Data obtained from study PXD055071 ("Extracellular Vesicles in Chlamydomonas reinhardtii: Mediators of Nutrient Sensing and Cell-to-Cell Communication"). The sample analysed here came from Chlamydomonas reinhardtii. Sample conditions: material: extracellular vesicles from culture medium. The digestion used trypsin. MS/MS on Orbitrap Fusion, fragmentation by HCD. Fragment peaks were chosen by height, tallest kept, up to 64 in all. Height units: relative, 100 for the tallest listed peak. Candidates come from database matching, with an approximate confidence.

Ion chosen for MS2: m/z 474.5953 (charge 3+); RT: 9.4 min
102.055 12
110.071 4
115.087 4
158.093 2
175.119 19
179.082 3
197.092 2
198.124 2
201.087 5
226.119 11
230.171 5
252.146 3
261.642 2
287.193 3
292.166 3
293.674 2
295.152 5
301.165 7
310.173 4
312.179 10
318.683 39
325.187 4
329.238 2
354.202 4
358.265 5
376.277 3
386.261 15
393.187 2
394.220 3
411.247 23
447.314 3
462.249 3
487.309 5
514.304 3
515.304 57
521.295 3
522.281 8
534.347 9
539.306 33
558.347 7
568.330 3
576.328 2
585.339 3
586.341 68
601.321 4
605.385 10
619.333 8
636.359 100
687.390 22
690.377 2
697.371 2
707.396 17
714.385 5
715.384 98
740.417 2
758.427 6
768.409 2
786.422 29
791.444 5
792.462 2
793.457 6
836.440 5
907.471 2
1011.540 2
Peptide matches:
  (tmt)-GVEAEAPQVHR (0.99)
Molecular formula: C58[13C]4H101N18[15N]O19 | Calculated monoisotopic mass: 1420.7626 Da | Share of listed intensity explained: 89% | Cleavages seen: 10 of 10 | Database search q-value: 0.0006 | Order not fixed by the main ion series: none
Peak labels: 102.055 imm(E) | 110.071 imm(H) | 158.093 y1-NH3 | 175.119 y1 | 198.124 internal-PQ-CO | 201.087 internal-EA | 226.119 internal-PQ | 230.171 whole tag | 261.642 y4-NH3^2 | 287.193 b1 | 295.152 y2-NH3 | 310.173 y5-NH3^2 | 312.179 y2 | 318.683 y5^2 | 325.187 internal-PQV | 354.202 y6^2 | 358.265 a2 | 386.261 b2 | 394.220 y3-NH3 | 411.247 y3 | 462.249 internal-PQVH | 487.309 a3 | 515.304 b3 | 521.295 y4-H2O | 522.281 y4-NH3 | 539.306 y4 | 558.347 a4 | 568.330 b4-H2O | 586.341 b4 | 619.333 y5-NH3 | 636.359 y5 | 687.390 a5 | 697.371 b5-H2O | 707.396 y6 | 715.384 b5 | 758.427 a6 | 768.409 b6-H2O | 786.422 b6 | 836.440 y7 | 907.471 y8 | 1011.540 b8